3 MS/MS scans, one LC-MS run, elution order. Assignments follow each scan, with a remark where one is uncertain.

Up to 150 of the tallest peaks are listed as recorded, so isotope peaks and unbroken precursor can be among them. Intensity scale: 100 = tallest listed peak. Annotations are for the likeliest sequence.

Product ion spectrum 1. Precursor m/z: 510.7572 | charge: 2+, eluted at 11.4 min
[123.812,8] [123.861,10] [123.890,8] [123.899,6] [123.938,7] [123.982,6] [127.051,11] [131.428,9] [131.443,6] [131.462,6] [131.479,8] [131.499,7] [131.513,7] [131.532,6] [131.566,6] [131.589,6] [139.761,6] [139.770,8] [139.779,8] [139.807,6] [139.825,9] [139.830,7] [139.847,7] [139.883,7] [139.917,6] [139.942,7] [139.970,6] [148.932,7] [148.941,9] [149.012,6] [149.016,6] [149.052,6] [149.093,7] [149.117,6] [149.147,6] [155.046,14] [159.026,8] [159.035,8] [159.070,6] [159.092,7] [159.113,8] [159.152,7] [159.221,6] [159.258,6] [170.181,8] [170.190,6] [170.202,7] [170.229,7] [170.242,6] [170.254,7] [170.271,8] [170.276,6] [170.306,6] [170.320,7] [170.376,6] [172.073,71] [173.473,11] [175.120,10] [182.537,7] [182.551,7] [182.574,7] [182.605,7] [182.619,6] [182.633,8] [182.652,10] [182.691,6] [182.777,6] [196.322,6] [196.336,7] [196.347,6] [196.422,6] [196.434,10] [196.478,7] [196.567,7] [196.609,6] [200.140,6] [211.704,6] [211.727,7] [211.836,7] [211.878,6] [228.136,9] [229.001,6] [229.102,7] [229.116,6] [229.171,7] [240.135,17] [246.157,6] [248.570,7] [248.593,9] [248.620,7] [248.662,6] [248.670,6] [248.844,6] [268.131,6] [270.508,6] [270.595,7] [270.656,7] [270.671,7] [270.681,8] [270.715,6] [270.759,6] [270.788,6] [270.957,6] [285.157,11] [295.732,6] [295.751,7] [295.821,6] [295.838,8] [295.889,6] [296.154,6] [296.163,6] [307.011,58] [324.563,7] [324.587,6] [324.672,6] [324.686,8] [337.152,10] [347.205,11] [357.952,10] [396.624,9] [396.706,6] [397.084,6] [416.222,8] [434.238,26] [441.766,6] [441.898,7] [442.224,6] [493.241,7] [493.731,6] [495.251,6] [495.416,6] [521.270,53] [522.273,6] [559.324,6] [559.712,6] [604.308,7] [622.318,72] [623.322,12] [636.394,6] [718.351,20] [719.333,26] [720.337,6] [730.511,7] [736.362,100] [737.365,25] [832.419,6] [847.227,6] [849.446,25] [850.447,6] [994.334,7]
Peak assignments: none
Ranking: none found

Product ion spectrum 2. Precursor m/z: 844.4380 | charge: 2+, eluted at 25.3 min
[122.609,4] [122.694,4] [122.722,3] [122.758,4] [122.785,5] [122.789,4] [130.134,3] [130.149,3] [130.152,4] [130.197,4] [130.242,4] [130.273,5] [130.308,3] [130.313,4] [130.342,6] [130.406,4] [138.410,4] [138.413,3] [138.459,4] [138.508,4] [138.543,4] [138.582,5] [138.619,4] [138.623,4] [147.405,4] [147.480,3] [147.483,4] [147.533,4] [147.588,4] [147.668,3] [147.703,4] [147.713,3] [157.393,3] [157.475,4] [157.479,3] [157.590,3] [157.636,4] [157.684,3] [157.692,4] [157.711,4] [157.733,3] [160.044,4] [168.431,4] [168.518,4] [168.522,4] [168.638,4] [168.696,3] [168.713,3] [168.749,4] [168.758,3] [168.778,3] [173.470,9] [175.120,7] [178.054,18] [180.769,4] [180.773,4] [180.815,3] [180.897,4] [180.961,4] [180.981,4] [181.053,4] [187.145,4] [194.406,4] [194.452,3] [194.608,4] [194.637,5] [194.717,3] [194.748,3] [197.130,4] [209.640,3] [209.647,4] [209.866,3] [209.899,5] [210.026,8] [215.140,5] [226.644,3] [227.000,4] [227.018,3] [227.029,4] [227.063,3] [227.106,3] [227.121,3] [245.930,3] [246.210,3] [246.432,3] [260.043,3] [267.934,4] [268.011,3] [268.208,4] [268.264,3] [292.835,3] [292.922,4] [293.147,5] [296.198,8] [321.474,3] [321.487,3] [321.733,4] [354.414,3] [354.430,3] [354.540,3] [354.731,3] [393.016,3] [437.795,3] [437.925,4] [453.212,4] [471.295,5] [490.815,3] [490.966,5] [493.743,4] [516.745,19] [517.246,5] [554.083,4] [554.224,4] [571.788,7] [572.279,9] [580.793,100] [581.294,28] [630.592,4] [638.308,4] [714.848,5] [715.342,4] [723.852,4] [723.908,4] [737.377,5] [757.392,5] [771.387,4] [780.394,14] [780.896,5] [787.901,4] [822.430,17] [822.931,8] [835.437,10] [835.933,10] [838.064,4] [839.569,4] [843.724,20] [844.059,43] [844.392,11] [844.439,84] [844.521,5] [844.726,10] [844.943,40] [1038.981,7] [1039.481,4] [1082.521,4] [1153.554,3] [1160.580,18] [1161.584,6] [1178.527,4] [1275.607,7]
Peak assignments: none
Ranking: unknown

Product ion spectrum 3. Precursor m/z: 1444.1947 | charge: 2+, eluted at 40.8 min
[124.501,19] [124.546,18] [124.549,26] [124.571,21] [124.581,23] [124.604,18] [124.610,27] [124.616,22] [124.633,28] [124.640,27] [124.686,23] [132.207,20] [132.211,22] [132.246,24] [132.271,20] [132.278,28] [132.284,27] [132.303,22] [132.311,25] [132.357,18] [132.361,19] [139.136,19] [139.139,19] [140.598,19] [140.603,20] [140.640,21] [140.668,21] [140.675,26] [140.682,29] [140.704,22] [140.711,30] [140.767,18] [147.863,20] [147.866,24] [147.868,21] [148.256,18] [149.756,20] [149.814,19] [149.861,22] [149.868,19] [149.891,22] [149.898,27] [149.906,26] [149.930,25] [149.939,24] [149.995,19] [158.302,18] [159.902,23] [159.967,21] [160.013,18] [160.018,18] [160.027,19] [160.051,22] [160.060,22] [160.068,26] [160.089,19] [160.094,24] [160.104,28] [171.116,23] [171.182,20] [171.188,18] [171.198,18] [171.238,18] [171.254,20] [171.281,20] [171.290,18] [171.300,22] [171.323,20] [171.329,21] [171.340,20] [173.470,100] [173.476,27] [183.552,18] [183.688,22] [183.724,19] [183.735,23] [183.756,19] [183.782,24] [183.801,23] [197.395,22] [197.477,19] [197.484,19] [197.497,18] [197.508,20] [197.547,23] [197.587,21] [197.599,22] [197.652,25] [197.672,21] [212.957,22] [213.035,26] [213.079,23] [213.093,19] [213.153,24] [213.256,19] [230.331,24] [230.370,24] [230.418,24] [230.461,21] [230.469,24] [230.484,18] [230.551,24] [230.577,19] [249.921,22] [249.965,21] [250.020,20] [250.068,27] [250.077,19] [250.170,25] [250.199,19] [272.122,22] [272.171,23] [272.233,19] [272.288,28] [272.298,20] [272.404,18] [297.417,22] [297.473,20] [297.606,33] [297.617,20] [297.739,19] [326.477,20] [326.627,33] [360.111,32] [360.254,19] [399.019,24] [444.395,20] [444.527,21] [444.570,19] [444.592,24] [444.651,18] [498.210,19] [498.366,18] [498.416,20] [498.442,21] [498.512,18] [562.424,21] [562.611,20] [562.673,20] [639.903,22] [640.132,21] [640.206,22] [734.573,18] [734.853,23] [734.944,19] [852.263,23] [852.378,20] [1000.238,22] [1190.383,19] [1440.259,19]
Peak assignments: none
Ranking: not identified

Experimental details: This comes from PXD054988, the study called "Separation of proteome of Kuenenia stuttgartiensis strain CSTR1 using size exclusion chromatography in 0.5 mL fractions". Biological source: Candidatus Kuenenia stuttgartensis. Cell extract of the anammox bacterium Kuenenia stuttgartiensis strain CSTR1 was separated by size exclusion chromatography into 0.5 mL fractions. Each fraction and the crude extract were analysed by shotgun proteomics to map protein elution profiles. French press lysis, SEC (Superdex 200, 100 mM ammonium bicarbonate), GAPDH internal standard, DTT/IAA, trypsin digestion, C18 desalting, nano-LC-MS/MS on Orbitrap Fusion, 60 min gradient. Experimental condition: run type: fraction series; strain: CSTR1; material: cell extract; extract: size exclusion fraction F4 (0.5 mL); fraction: F4. Digested with trypsin. Spectra from Orbitrap Fusion, fragmentation method HCD.